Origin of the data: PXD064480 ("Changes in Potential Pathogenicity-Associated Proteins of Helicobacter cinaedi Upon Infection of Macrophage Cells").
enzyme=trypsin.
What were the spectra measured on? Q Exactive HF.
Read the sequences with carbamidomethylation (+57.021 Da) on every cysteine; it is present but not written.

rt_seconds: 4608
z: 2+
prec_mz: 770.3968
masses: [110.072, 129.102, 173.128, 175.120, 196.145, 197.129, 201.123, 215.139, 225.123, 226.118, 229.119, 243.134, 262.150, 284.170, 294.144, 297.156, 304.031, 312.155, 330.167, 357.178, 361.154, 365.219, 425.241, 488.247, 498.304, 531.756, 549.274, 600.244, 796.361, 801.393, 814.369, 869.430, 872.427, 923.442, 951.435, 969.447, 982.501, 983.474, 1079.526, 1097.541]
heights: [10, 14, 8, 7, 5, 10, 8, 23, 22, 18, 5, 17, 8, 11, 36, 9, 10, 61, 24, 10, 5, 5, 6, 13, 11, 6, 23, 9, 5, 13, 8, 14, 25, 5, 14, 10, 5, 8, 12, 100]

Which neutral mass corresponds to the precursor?
1538.779 Da, which is the difference m/z − 1.00728 multiplied by 2.

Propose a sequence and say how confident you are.
ELSIPQAGMDTLHK 99%

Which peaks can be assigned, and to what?
1097.541 [y10+] | 312.155 [b3-H2O+] | 872.427 [y8+] | 330.167 [b3+] | 215.139 [a2+] | 549.274 [y10++] | 225.123 [b2-H2O+] | 226.118 [int(PQ)] | 243.134 [b2+] | 129.102 [y1-H2O+] | 801.393 [y7+] | 1079.526 [y10-H2O+] | 498.304 [y4+] | 284.170 [y2+] | 110.072 [imm(H)] | 600.244 [int(PQAGMD)] | 297.156 [int(PQA)] | 201.123 [int(LS)] | 173.128 [int(LS-CO)] | 425.241 [b4-H2O+]

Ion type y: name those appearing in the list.
y2, y4, y7, y8 and y10.

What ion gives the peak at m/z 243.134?
The identity of the m/z 243.134 peak is b2+: the first 2 residues (EL), charge 1+.

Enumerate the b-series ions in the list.
b2 and b3.

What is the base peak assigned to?
The ion at m/z 1097.541 is y10+, corresponding to the last 10 residues (PQAGMDTLHK), charge 1+.